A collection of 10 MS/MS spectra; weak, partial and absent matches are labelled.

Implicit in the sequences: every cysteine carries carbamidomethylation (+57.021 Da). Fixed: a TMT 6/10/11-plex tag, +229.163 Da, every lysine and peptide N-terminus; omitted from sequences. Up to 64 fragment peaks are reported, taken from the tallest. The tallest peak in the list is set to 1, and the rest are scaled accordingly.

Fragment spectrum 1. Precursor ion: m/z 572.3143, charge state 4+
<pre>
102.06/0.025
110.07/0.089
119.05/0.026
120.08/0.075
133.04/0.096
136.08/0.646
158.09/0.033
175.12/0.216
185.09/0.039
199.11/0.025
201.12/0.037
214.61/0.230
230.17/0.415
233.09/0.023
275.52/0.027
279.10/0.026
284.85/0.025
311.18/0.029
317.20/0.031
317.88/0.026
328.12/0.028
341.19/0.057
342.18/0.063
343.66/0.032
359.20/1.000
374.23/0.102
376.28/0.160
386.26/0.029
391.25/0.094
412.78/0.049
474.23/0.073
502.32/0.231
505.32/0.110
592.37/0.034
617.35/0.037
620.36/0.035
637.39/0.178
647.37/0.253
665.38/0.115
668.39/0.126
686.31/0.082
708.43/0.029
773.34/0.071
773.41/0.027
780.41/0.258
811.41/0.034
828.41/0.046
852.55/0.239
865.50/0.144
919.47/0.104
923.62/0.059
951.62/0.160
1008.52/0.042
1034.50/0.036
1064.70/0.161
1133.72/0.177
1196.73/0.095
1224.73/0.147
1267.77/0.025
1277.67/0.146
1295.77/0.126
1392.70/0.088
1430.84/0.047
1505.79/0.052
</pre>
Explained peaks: y1 (376.28); y2 (505.32); y3 (668.39); y4 (828.41); b3 (852.55); b3 3+ (284.85); b4 (951.62); b4 3+ (317.88); b5 (1064.70); b6 (1224.73); b7 (1295.77); a4 (923.62); a6 (1196.73); a7 (1267.77); E immonium (102.06); H immonium (110.07); C(cam) immonium (133.04); Y immonium (136.08); tag ion (230.17)
Possible identities: {"QKHVLCAYCYEK": "99%"}

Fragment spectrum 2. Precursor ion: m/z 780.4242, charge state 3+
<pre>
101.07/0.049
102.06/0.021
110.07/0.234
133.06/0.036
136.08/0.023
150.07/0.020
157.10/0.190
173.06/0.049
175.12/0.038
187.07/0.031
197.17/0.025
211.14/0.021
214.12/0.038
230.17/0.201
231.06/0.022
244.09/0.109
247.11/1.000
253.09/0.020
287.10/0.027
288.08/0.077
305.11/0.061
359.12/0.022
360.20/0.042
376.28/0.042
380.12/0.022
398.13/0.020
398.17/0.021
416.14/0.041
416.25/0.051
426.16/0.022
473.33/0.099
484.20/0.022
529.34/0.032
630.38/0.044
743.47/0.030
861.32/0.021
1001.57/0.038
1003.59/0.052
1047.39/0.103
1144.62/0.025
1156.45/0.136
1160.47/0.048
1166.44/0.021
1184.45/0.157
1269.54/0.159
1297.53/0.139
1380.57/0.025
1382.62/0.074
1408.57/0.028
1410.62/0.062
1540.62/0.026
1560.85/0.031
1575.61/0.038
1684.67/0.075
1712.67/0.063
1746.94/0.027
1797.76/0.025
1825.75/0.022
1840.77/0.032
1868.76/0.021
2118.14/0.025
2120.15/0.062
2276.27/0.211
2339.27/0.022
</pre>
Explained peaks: y1 (175.12); b1 (416.25); b2 (529.34); b3 (630.38); b4 (743.47); b8 (1144.62); y7-CH4SO (1003.59); y14-CH4SO (1746.94); precursor (2339.27); Q immonium (101.07); E immonium (102.06); Y immonium (136.08); tag ion (230.17)
Possible identities: {"WLTIQSGEQPYKM[+15.9949]AGR": "90%"}

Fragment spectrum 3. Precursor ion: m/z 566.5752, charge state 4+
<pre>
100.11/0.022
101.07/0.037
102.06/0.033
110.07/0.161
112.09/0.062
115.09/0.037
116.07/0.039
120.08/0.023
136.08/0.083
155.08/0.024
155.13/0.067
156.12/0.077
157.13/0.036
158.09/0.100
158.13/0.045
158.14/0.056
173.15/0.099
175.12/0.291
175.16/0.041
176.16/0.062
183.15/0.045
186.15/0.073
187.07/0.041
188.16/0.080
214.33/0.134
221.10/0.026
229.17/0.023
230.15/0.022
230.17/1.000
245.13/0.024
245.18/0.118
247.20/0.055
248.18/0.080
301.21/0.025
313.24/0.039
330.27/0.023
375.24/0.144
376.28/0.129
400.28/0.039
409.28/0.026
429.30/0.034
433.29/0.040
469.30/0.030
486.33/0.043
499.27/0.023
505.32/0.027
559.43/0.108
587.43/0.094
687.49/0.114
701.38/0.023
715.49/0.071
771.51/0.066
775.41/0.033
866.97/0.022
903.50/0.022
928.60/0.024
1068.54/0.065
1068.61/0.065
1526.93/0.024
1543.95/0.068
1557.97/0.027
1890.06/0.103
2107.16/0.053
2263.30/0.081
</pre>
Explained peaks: y1 (175.12); y3 (375.24); b1 (587.43); b2 (715.49); y1-NH3 (158.09); y2-NH3 (245.13); a1 (559.43); a2 (687.49); Q immonium (101.07); R-NH3 immonium (112.09); tag ion (230.17)
Possible identities: {"KQPGSGKNTMGDLSR": "90%"}

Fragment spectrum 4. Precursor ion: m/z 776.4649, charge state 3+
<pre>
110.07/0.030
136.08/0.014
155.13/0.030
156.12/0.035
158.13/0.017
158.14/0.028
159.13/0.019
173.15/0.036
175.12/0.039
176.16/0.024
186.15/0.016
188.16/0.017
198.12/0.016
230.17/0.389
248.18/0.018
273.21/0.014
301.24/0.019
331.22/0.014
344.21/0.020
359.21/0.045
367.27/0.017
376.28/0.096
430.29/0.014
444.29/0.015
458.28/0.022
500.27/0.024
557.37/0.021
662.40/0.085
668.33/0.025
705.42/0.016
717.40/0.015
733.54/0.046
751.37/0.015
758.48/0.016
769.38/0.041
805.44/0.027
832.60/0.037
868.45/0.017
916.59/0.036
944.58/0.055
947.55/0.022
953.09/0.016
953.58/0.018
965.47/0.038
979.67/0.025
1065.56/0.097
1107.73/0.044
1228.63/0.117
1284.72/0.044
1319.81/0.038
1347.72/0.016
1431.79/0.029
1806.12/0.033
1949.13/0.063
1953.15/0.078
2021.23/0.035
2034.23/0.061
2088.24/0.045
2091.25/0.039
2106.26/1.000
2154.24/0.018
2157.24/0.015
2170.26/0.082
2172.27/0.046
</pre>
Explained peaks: y1 (376.28); y2 (733.54); y2 2+ (367.27); y3 (832.60); y4 (979.67); y5 (1107.73); b1 (359.21); b2 (458.28); b4 (944.58); y7-CH4SO (1319.81); y9-CH4SO (1806.12); b7-CH4SO (1284.72); b8-CH4SO (1431.79); a1 (331.22); a2 (430.29); a4 (916.59); tag ion (230.17)
Possible identities: {"EVKEM[+15.9949]EQFVKK": "90%"}

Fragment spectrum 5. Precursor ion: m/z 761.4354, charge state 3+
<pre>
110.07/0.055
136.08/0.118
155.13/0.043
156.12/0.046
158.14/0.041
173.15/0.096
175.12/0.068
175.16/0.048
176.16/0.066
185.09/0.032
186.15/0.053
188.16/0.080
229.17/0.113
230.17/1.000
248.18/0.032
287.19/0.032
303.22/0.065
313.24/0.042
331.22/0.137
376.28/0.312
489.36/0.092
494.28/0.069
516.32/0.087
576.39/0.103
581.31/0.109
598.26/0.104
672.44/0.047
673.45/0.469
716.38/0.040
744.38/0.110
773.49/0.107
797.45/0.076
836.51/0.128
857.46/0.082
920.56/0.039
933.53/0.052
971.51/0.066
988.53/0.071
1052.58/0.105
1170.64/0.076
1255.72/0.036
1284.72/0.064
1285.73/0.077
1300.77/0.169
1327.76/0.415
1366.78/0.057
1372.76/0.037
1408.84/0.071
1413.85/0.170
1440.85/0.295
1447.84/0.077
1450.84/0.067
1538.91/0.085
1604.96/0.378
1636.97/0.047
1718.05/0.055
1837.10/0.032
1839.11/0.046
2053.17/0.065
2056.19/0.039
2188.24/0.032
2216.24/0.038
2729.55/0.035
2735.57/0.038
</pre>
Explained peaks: y1 (175.12); y7 (797.45); b3 (773.49); b4 (920.56); b7 (1285.73); b8 (1372.76); H immonium (110.07); tag ion (230.17)
Possible identities: {"AKDFIHDSLPPVLTDR": "90%"}

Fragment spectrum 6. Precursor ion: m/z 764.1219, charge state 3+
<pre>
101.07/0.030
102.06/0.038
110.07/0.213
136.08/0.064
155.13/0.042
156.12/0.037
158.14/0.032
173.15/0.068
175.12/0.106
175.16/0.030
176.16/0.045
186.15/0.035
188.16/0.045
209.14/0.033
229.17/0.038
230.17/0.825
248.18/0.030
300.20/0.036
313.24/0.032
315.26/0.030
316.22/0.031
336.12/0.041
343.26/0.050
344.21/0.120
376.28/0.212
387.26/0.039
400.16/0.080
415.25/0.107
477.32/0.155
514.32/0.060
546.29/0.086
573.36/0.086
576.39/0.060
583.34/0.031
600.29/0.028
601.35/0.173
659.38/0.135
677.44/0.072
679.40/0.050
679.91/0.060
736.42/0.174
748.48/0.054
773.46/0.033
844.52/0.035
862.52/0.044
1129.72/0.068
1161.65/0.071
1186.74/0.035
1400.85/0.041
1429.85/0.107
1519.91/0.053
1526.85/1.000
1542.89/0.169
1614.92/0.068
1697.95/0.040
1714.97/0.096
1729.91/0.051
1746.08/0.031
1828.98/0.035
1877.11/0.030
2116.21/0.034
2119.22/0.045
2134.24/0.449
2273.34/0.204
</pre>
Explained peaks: y1 (376.28); y2 (477.32); y3 (576.39); y4 (677.44); y5 (748.48); y6 (862.52); y10 (1161.65); b1 (344.21); b2 (415.25); b3 (546.29); b4 (659.38); b6 (1129.72); b7 (1186.74); b9 2+ (679.40); b11 (1542.89); b13 (1714.97); b13-NH3 (1697.95); a1 (316.22); a2 (387.26); tag ion (230.17)
Possible identities: {"NAMLIKGGNANATVTK": "99%"}

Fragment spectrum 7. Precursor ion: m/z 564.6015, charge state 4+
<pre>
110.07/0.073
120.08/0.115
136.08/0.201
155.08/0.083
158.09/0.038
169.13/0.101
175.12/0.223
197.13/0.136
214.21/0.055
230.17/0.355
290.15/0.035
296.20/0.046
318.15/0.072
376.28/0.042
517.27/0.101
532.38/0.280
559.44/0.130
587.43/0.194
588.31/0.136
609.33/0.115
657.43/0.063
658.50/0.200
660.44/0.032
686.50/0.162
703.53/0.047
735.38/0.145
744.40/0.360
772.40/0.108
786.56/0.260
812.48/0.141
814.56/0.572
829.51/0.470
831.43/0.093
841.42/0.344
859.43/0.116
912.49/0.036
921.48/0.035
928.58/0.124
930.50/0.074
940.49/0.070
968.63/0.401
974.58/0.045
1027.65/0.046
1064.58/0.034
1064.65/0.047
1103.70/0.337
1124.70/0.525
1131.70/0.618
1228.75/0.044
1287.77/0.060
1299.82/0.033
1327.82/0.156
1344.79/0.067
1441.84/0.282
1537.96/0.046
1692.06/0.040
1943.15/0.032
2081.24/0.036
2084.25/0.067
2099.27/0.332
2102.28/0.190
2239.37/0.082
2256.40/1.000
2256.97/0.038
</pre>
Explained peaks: y1 (175.12); y2 (532.38); y5 (829.51); y6 (928.58); y7 (1027.65); y8 (1124.70); y9 (1287.77); y10 (1344.79); y11 (1441.84); b1 (587.43); b2 (686.50); b3 (814.56); b5 (968.63); b6 (1131.70); b7 (1228.75); b8 (1327.82); y1-NH3 (158.09); y5-NH3 (812.48); a1 (559.44); a2 (658.50); a3 (786.56); a6 (1103.70); a8 (1299.82); int. PG (155.08); int. PV-CO (169.13); int. PV (197.13); int. PVV (296.20); int. PGY (318.15); Y immonium (136.08); tag ion (230.17)
Possible identities: {"KVQPGYPVVPAEKR": "99%"}

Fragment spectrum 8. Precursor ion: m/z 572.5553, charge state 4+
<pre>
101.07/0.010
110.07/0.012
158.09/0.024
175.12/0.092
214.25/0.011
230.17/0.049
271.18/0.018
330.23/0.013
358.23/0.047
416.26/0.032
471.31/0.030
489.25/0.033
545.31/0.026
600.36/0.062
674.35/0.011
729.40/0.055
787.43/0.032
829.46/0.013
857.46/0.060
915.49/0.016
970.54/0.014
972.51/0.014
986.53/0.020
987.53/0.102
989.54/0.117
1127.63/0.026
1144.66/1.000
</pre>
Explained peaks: y1 (175.12); b3 (489.25); y1-NH3 (158.09); Q immonium (101.07); H immonium (110.07); tag ion (230.17)
Possible identities: {"SGDPRPQAAEPPDHLTITR": "60%"}

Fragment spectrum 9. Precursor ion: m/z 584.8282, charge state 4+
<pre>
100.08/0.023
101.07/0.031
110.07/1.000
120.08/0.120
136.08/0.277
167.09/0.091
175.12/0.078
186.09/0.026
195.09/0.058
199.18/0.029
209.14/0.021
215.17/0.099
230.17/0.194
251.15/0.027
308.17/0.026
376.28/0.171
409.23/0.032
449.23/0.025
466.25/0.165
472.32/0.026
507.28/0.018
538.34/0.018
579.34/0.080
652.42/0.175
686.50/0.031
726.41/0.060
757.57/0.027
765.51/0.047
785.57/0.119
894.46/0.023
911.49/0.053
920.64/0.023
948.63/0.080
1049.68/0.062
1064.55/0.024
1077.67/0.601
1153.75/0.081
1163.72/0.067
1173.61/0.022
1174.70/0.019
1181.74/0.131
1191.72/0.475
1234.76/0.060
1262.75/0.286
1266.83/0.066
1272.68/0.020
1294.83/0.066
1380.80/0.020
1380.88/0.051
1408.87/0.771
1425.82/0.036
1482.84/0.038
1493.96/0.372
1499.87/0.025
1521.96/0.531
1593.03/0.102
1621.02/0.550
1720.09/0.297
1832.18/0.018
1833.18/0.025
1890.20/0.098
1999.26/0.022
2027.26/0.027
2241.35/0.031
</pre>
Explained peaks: y1 (175.12); y3 (409.23); y4 (466.25); y5 (579.34); y6 (726.41); y8 (911.49); b2 (686.50); b3 (785.57); b4 (948.63); b5 (1077.67); b6 (1191.72); b7 (1262.75); b8 (1425.82); b9 (1482.84); y4-NH3 (449.23); y8-NH3 (894.46); b6-NH3 (1174.70); a3 (757.57); a4 (920.64); a5 (1049.68); a6 (1163.72); a7 (1234.76); int. NA (186.09); Q immonium (101.07); H immonium (110.07); F immonium (120.08); Y immonium (136.08); tag ion (230.17)
Possible identities: {"KVVYENAYGQFIGPHR": "99%"}

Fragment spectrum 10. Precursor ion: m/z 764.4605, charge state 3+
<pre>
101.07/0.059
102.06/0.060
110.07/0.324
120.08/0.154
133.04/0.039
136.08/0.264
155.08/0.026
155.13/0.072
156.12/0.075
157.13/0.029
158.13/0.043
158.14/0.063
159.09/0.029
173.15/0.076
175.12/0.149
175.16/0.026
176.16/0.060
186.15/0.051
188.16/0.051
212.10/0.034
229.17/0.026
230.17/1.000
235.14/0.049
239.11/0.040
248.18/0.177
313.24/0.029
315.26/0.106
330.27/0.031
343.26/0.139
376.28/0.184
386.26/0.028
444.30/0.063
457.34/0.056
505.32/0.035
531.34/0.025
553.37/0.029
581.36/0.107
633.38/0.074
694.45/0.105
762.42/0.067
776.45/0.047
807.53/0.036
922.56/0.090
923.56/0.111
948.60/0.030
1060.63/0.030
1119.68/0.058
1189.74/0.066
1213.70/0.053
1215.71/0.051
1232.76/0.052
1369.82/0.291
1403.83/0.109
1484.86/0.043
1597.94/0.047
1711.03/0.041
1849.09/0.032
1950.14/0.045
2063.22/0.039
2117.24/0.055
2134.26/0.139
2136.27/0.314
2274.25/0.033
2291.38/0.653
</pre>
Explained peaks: y1 (376.28); y2 (505.32); y3 (633.38); y4 (762.42); y5 (1119.68); y6 (1232.76); y7 (1369.82); y8 (1484.86); y9 (1597.94); y10 (1711.03); b1 (343.26); b2 (444.30); b3 (581.36); b4 (694.45); b5 (807.53); b6 (922.56); a1 (315.26); a3 (553.37); precursor (2291.38); Q immonium (101.07); E immonium (102.06); H immonium (110.07); tag ion (230.17)
Possible identities: {"LTHLIDHLKEQEK": "99%"}

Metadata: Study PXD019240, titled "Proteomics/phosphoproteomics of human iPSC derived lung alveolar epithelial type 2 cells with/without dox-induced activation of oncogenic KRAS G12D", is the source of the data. The sample is from Homo sapiens. Protease used: trypsin. MS used: Q Exactive HF-X. Fragment peaks have been charge-reduced to 1+ wherever their charge could be determined.